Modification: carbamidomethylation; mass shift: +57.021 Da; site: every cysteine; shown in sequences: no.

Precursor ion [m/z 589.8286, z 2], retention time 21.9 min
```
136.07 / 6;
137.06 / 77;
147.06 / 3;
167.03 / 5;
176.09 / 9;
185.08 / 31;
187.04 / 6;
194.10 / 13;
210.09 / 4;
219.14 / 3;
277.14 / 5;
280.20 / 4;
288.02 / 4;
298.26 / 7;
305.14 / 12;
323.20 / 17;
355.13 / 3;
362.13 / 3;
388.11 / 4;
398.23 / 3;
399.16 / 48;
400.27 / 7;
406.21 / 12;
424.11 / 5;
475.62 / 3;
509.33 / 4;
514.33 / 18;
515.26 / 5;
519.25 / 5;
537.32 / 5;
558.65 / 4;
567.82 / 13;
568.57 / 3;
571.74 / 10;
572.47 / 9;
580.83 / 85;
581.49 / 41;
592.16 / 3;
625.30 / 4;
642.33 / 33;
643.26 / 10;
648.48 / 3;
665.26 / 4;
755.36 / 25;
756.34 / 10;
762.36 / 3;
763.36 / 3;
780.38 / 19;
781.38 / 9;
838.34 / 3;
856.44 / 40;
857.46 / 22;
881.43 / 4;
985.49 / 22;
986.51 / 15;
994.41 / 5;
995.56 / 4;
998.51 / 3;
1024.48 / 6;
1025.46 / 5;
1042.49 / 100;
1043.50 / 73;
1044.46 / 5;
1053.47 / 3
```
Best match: K(+8.01)GETLQDTIR(+10.01)
Confidence: 99%
Mods: a heavy SILAC label on K1 and a heavy SILAC label on R10
Matched intensity: 75%
Protein match: Multifunctional protein URA2 (URA2, P07259)
Position in protein: 1990-1999
Precursor neutral mass: 1177.643 Da
Ions assigned:
y1-H2O	167.03
b2-H2O	176.09
y1	185.08
b2	194.10
y2-H2O	280.20
y2	298.26
b3-H2O	305.14
b3	323.20
y3	399.16
y3 iso1	400.27
b4-H2O	406.21
b4	424.11
a5	509.33
y4	514.33
y4 iso1	515.26
b5-H2O	519.25
b5	537.32
parent-H2O²⁺	580.83
y5-NH3	625.30
y5	642.33
y5 iso1	643.26
b6	665.26
y6	755.36
y6 iso1	756.34
b7-H2O	762.36
b7-NH3	763.36
b7	780.38
b7 iso1	781.38
y7-H2O	838.34
y7	856.44
y7 iso1	857.46
b8	881.43
y8	985.49
y8 iso1	986.51
b9	994.41
y9-H2O	1024.48
y9	1042.49
y9 iso1	1043.50

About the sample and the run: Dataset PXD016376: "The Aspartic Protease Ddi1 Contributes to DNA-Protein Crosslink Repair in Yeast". The sample comes from Saccharomyces cerevisiae. For digestion, trypsin was used. For these measurements the instrument was Orbitrap Fusion and fragmentation was done by HCD. Expect fragment mass errors of up to 0.5 m/z.